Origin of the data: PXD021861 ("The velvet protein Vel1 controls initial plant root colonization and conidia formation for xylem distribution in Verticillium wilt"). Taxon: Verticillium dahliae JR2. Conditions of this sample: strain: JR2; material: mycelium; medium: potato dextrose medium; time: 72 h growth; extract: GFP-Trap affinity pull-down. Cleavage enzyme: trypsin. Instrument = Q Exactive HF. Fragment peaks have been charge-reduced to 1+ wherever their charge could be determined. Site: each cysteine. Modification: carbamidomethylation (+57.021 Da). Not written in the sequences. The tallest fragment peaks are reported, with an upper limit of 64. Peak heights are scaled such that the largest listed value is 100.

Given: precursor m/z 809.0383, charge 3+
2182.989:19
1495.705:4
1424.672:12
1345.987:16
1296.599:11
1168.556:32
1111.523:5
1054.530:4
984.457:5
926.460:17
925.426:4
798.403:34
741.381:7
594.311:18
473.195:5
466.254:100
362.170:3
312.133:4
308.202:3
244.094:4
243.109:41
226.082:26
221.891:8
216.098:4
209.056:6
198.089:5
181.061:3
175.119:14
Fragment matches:
175.119 y1
466.254 y4
594.311 y5
741.381 y6
798.403 y7
926.460 y8
1054.530 y9
1111.523 y10
1168.556 y11
1296.599 y12
1424.672 y14
1495.705 y15
984.457 y19++
2182.989 y21
243.109 b2
925.426 y18-NH3++
226.082 b2-NH3
312.133 b3-H2O
198.089 internal QS-H2O
216.098 internal QS
244.094 internal QD
Hits: {"NQSQTQDQAGAQGGQQGFQPGHR": "99%"}
Chemical formula: C97H149N37O37
Precursor error: +0.6 ppm
Intensity explained: 89%
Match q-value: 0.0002
Neutral mass: 2424.093 Da
Stretches of unproven order: N1-Q2, S3-Q4, T5-Q8, G10-A11, P20-H22